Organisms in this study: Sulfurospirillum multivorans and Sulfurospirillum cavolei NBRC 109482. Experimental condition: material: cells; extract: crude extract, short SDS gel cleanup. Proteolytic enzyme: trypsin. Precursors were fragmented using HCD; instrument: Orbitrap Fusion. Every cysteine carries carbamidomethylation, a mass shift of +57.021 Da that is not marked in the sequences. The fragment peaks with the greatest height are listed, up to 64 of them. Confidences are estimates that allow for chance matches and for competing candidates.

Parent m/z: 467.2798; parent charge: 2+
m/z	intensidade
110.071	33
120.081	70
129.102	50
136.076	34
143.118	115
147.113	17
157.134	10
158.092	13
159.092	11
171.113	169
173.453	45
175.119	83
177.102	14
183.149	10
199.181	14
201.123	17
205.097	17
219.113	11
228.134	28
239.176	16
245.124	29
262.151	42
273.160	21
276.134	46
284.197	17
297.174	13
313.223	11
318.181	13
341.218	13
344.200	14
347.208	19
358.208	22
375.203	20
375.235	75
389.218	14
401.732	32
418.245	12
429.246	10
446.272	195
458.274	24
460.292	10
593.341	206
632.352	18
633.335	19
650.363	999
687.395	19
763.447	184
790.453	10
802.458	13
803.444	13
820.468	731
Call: IGIGFALSR
Assignment confidence: near certain, 99%
Competing matches: none close
PTMs: none; Calculated mass: 932.5444 Da; Mass error: +0.7 ppm; Intensity explained: 91%; Cleavages seen: 8 of 8; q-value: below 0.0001; Order not shown by the fragments: none
Peaks accounted for:
mz,ion
175.119,y1
262.151,y2
375.235,y3
446.272,y4
593.341,y5
297.174,y5++
650.363,y6
763.447,y7
820.468,y8
171.113,b2
284.197,b3
341.218,b4
158.092,y1-NH3
245.124,y2-NH3
358.208,y3-NH3
429.246,y4-NH3
632.352,y6-H2O
633.335,y6-NH3
802.458,y8-H2O
803.444,y8-NH3
401.732,y8-H2O++
143.118,a2
313.223,a4
458.274,parent-H2O++
177.102,int. GF-CO
201.123,int. LS
205.097,int. GF
219.113,int. FA
228.134,int. GIG
276.134,int. GFA
318.181,int. IGF
375.203,int. GIGF
389.218,int. IGFA
120.081,imm. F